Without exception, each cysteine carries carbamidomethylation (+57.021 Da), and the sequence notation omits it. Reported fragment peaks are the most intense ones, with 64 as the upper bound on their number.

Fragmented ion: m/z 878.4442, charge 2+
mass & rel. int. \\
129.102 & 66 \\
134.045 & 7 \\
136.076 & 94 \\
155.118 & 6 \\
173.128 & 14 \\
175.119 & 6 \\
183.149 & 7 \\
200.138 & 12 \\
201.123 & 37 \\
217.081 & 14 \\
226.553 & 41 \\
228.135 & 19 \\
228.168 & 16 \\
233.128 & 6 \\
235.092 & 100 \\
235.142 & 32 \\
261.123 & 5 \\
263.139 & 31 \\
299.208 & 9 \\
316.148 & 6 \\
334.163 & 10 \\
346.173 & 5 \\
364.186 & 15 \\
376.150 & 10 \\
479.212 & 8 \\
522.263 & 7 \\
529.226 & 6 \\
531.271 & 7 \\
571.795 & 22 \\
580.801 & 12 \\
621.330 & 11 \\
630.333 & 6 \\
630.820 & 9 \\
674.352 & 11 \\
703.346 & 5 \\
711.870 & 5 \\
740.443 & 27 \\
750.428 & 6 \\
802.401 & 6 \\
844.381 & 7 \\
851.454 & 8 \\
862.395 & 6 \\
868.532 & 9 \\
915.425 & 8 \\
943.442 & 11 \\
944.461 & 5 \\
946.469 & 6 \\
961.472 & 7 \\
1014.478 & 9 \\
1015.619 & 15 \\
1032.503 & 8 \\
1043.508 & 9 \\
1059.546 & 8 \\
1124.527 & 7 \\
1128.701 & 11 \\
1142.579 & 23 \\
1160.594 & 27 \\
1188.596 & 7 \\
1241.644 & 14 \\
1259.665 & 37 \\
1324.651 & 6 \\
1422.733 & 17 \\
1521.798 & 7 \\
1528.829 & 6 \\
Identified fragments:
y2	235.092
immonium Y	136.076
b13	1259.665
int(SL)	201.123
int(VY)	263.139
b12	1160.594
b12-H2O	1142.579
b12-H2O^2	571.795
b14	1422.733
b2	228.168
int(TVY)	364.186
int(SL-CO)	173.128
y2-H2O	217.081
b13-H2O	1241.644
b12^2	580.801
int(KA)	200.138
b6	674.352
b13-H2O^2	621.330
y3	334.163
int(PYD)	376.150
b3	299.208
y4-H2O	479.212
b11	1059.546
y1	134.045
b15	1521.798
y3-H2O	316.148
b13^2	630.333
b10	946.469
int(PY-CO)	233.128
int(TVY-H2O)	346.173
b14^2	711.870
int(PY)	261.123
Best match: VKAPYDGAGSLTVYVTD, probability 99%
Mods: none | Mass error: +0.7 ppm | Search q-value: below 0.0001 | Peptide ends: one end was not made by the enzyme | Stretches of unproven order: V1-K2, P4-D6, G7-S10

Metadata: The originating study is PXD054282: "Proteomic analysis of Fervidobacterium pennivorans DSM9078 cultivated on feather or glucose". The specimen is from Fervidobacterium pennivorans DSM 9078. Recorded for this sample: strain: DSM 9078; genome: CP003260. Enzymatic digestion was performed using trypsin. Measured on Orbitrap Exploris 480.